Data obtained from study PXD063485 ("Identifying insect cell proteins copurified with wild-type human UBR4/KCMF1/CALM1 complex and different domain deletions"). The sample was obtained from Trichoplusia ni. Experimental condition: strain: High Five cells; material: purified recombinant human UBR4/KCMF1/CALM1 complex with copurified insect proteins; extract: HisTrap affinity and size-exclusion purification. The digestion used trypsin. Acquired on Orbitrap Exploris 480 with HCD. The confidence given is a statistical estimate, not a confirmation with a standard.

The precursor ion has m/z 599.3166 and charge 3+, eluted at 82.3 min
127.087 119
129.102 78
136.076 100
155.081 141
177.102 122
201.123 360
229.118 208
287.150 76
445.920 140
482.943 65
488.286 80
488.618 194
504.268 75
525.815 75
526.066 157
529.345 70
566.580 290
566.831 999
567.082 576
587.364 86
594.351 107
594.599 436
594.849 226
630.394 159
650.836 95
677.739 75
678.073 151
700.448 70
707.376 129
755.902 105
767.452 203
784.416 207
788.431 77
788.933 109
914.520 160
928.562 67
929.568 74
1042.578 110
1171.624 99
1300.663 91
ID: VEGPLEEQFHTGRLLA
Confidence: near certain
Chemical formula: C80H126N22O25 | Calculated mass: 1794.9264 Da | Precursor mass error: +0.8 ppm | Bond coverage: 10 of 15
Annotated peaks:
y5: 529.345
y6 +T: 630.394
y7 +H: 767.452
y8 +F: 914.520
y9 +Q: 1042.578
y10 +E: 1171.624
y11 +E: 1300.663
y11^2: 650.836
y12^2 +L: 707.376
y13^2 +P: 755.902
y13^3: 504.268
y14^2 +G: 784.416
b2 +VE: 229.118
a2: 201.123